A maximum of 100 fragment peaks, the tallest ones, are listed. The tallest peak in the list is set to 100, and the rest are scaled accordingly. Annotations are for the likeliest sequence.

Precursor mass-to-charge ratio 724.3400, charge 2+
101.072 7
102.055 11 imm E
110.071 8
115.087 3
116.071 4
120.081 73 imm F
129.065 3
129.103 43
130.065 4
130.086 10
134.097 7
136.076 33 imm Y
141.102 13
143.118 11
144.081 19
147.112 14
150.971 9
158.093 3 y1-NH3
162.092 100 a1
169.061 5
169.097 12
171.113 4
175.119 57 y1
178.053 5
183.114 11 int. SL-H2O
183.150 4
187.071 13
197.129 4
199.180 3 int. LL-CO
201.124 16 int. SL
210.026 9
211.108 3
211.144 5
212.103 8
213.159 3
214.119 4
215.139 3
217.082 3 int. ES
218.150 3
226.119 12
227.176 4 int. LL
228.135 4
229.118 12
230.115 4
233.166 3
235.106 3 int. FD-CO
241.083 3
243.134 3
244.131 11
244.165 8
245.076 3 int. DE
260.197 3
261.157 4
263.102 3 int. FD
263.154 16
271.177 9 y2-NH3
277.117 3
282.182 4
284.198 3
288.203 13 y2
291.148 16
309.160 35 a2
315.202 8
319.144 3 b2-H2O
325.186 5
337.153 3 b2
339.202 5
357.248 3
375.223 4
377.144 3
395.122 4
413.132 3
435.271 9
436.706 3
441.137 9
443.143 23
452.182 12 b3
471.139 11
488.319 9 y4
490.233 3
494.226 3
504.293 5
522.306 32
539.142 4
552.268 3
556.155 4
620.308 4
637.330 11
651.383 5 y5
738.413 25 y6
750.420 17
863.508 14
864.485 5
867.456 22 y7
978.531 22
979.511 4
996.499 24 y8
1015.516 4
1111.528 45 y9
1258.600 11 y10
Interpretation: [Acetyl]-FFDEESYSLLR [99%]
Modified residues: acetylation on the N-terminus
Elemental formula: C67H94N14O22
Precursor error: -0.9 ppm
From protein: Translocon-associated protein subunit delta (SSR4, P51571)
Neutral mass: 1446.665 Da
Order taken from the database: S8-L9

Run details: This one is from Homo sapiens. Experimental condition: material: ejaculated spermatozoa. The peptides come from proteins digested with trypsin. Fragmentation was done with HCD.